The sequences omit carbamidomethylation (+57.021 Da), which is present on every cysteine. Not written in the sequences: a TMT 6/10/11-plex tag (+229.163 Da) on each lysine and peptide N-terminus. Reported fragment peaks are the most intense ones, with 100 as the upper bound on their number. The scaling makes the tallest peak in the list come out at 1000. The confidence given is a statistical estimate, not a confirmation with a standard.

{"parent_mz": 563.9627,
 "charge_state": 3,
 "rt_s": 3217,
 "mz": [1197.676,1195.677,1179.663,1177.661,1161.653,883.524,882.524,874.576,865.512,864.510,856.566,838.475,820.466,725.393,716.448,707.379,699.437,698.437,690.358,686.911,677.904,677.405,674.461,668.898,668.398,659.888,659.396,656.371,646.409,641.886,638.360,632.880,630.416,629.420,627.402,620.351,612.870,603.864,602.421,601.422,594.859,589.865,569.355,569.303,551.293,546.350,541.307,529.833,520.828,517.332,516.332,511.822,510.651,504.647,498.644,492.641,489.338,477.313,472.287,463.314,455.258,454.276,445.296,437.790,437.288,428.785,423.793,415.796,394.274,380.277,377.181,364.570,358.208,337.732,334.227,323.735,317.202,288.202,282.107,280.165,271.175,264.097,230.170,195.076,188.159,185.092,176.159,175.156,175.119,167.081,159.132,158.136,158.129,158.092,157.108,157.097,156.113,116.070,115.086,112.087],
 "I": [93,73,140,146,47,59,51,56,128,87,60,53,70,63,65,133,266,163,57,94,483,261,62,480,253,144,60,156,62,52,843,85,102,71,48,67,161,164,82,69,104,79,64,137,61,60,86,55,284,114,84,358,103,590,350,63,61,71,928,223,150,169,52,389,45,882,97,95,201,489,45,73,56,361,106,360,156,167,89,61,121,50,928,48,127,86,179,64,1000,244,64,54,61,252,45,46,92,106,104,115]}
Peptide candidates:
- SKLS(ph)PS(ph)PSLR: firm, 98%
Theoretical neutral mass: 1688.8669 Da
Precursor mass error: -0.4 ppm
Share of listed intensity explained: 38%
Backbone bonds with an ion: 6 of 9
Order taken from the database: S4-S6, P7-S8
Assigned peaks:
175.119: y1
230.170: intact tag
472.287: y4
428.785: b4-H3PO4²⁺
638.360: y6-H3PO4
337.732: b2²⁺
158.092: y1-NH3
394.274: b3²⁺
454.276: y4-H2O
288.202: y2
317.202: b1
455.258: y4-NH3
271.175: y2-NH3
112.087: immonium R-NH3
541.307: y5-H3PO4
477.313: b5-H3PO4²⁺
674.461: b2
856.566: b4-H3PO4
358.208: y3-NH3
157.108: y1-H2O

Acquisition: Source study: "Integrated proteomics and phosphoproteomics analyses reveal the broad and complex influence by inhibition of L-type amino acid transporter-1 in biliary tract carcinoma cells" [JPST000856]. The sample material stems from Homo sapiens. Sample conditions: strain: KKU-100; material: biliary tract cancer cells; extract: IMAC phosphopeptide enrichment. Enzyme used for proteolysis: trypsin. Instrument of acquisition: Q Exactive.